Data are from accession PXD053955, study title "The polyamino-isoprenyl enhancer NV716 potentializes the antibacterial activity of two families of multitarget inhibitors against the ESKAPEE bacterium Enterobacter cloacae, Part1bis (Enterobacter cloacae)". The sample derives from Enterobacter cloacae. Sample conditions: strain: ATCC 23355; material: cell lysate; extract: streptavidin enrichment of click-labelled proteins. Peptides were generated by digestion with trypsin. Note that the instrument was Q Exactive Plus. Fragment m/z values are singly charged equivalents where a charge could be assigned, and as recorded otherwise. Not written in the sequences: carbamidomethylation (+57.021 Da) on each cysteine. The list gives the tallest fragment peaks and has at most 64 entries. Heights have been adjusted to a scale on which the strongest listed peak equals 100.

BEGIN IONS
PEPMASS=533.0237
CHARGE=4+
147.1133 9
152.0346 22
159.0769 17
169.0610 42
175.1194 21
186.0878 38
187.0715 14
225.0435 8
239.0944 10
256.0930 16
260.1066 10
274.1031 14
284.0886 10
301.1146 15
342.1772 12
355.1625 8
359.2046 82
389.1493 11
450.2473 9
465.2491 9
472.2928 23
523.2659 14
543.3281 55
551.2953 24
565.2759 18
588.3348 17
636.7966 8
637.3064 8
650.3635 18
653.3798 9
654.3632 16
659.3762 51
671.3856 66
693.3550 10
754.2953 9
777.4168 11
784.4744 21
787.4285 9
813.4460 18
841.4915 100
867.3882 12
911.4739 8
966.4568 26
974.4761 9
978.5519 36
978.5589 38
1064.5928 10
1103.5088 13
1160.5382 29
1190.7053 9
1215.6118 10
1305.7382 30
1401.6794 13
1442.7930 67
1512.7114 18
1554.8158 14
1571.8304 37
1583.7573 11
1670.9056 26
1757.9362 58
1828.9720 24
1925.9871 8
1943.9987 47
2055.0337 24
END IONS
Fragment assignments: 841.4915 = y8, 359.2046 = y3, 1442.7930 = y13, 671.3856 = y6, 1757.9362 = y16, 543.3281 = y5, 1943.9987 = y18, 169.0610 = b2-NH3, 186.0878 = b2, 1571.8304 = y14, 978.5519 = y9, 1305.7382 = y12, 1670.9056 = y15, 1828.9720 = y17, 2055.0337 = y19-NH3, 472.2928 = y4, 784.4744 = y7, 175.1194 = y1, 159.0769 = internal AS, 654.3632 = y6-NH3, 256.0930 = internal DAS-H2O, 301.1146 = b3, 1554.8158 = y14-NH3, 187.0715 = internal DA, 274.1031 = internal DAS, 342.1772 = y3-NH3, 777.4168 = y14-H2O(2+), 284.0886 = b3-NH3, 1190.7053 = y11, 465.2491 = internal HDIV, 1925.9871 = y18-H2O
Peptide matches:
* GQDASVEHDIVHGLQALPSR 99%
Bonds covered: 16 of 19
Precursor neutral mass: 2128.066 Da